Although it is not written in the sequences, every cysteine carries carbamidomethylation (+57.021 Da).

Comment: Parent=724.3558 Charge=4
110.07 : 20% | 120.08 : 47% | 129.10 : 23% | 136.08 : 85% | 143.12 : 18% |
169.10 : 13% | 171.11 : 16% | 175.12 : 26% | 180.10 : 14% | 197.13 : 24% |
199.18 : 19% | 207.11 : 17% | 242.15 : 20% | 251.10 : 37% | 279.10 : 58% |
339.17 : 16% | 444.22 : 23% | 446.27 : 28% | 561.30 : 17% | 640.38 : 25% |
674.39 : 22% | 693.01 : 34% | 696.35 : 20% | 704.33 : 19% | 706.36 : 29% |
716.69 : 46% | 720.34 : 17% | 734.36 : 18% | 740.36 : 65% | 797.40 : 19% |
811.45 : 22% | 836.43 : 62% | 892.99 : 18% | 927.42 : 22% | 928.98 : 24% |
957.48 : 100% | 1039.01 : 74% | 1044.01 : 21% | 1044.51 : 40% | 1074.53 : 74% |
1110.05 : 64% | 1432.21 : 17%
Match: YDLNGLAAYGGQPFREETTHLDASLR [0.90]
Formula: C127H192N36O42
Theoretical neutral mass: 2893.3995 Da
Precursor mass error: -1.9 ppm
Intensity explained: 70%
Backbone bonds with an ion: 12 of 25
Organism: Toxoplasma gondii
Precursor neutral mass: 2893.394 Da
Order not shown by the fragments: Y1-D2, L3-L6, G11-Q12, P13-T19, A23-L25
Identified fragments:
imm(H) 110.07
imm(F) 120.08
imm(Y) 136.08
int. GL-CO 143.12
int. GL 171.11
y1 175.12
int. GLA 242.15
a2 251.10
b2 279.10
y4 446.27
y5 561.30
y6 674.39
y18 3+ 693.01
y19 3+ 716.69
y20 3+ 740.36
y7 811.45
y14 2+ 836.43
y16 2+ 928.98
y17 2+ 957.48
y18 2+ 1039.01
y19 2+ 1074.53
y20 2+ 1110.05

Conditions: Derived from Toxoplasma gondii ME49. Sample conditions: strain: ME49; extract: in-gel tryptic digest. The proteins were cleaved with trypsin. MS instrument: Orbitrap Eclipse.